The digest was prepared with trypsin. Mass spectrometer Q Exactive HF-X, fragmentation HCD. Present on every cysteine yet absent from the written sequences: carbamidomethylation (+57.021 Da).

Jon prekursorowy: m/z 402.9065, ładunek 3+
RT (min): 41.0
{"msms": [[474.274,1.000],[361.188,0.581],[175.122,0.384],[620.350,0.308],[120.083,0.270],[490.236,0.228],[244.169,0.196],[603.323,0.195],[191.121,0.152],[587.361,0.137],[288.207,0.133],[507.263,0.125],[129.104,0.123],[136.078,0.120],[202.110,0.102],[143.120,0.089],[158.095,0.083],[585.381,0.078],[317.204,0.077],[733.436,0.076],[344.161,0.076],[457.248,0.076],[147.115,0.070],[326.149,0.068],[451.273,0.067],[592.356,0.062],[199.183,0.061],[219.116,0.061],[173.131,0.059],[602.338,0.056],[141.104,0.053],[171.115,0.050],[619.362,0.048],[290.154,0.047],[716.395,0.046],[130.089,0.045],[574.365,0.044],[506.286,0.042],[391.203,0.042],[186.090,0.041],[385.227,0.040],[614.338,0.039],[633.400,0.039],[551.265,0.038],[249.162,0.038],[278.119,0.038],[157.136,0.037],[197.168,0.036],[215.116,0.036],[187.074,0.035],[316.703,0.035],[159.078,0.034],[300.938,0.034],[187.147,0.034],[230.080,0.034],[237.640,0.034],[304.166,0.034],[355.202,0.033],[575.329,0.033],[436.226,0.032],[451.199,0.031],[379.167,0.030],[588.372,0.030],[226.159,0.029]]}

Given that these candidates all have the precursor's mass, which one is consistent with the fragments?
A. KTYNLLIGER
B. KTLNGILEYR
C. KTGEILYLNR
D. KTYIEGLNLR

Pick A, KTYNLLIGER. b and y ions matched to peaks: 9 for A, 1 for B, 1 for C and 2 for D.

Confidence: 0.99
Fragment assignments: 474.274 y_4+ | 361.188 y_3+ | 175.122 y_1+ | 620.350 b_5+ | 490.236 b_4-NH3+ | 603.323 b_5-NH3+ | 587.361 y_5+ | 507.263 b_4+ | 136.078 Imm-Y | 143.120 IG-CO internal | 158.095 y_1-NH3+ | 733.436 b_6+ | 344.161 y_3-NH3+ | 457.248 y_4-NH3+ | 592.356 a_5+ | 602.338 b_5-H2O+ | 171.115 IG internal | 391.203 YNL internal | 278.119 YN internal | 187.074 GE internal | 159.078 GE-CO internal | 237.640 y_4++ | 304.166 y_2+ | 379.167 TYN internal